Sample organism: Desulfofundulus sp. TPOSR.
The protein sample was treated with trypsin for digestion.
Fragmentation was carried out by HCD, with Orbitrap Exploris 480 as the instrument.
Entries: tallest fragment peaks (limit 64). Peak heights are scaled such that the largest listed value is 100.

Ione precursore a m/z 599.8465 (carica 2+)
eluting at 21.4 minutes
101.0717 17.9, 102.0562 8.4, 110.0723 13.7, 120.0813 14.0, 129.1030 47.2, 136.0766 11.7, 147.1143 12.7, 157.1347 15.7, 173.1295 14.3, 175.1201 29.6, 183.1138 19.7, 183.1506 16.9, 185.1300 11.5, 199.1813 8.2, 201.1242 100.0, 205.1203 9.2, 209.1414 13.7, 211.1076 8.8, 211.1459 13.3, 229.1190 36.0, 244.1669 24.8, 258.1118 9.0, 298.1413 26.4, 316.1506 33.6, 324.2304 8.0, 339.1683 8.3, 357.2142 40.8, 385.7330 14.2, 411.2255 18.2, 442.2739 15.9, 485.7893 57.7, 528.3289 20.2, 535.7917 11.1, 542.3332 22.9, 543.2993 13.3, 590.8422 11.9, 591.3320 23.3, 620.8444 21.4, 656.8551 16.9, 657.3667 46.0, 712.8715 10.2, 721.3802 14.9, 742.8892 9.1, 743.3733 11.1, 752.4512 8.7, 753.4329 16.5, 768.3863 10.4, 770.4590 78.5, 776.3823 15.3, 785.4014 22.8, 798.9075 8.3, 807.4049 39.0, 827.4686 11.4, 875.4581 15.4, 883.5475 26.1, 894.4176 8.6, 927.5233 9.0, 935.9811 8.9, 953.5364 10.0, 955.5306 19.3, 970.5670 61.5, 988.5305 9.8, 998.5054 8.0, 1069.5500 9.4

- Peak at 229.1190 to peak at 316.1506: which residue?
  Delta = 87.0316; match: serine (S) (residue mass 87.0320).

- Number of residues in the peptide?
  Peptide length = 10 residues.

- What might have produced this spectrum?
  DLSIIERQPK - 99%

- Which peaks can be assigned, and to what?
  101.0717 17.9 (immonium Q), 102.0562 8.4 (immonium E), 110.0723 13.7 (?), 120.0813 14.0 (?), 129.1030 47.2 (y1-H2O), 136.0766 11.7 (?), 147.1143 12.7 (y1), 157.1347 15.7 (?), 173.1295 14.3 (?), 175.1201 29.6 (?), 183.1138 19.7 (?), 183.1506 16.9 (?), 185.1300 11.5 (?), 199.1813 8.2 (?), 201.1242 100.0 (a2), 205.1203 9.2 (?), 209.1414 13.7 (?), 211.1076 8.8 (b2-H2O), 211.1459 13.3 (?), 229.1190 36.0 (b2), 244.1669 24.8 (y2), 258.1118 9.0 (?), 298.1413 26.4 (b3-H2O), 316.1506 33.6 (b3), 324.2304 8.0 (?), 339.1683 8.3 (?), 357.2142 40.8 (?), 385.7330 14.2 (y6++), 411.2255 18.2 (b4-H2O), 442.2739 15.9 (y7++), 485.7893 57.7 (y8++), 528.3289 20.2 (y4), 535.7917 11.1 (?), 542.3332 22.9 (y9++), 543.2993 13.3 (?), 590.8422 11.9 (p-H2O++), 591.3320 23.3 (p-NH3++), 620.8444 21.4 (?), 656.8551 16.9 (?), 657.3667 46.0 (y5), 712.8715 10.2 (?), 721.3802 14.9 (?), 742.8892 9.1 (?), 743.3733 11.1 (?), 752.4512 8.7 (y6-H2O), 753.4329 16.5 (y6-NH3), 768.3863 10.4 (?), 770.4590 78.5 (y6), 776.3823 15.3 (?), 785.4014 22.8 (?), 798.9075 8.3 (?), 807.4049 39.0 (?), 827.4686 11.4 (b7), 875.4581 15.4 (?), 883.5475 26.1 (y7), 894.4176 8.6 (?), 927.5233 9.0 (?), 935.9811 8.9 (?), 953.5364 10.0 (y8-NH3), 955.5306 19.3 (b8), 970.5670 61.5 (y8), 988.5305 9.8 (?), 998.5054 8.0 (?), 1069.5500 9.4 (?)
Probable co-eluting peptide: LPLVEATAQEK/2 at m/z 599.84, with 211.1459: b2; 324.2304: b3; 776.3823: y7; 875.4581: y8; 988.5305: y9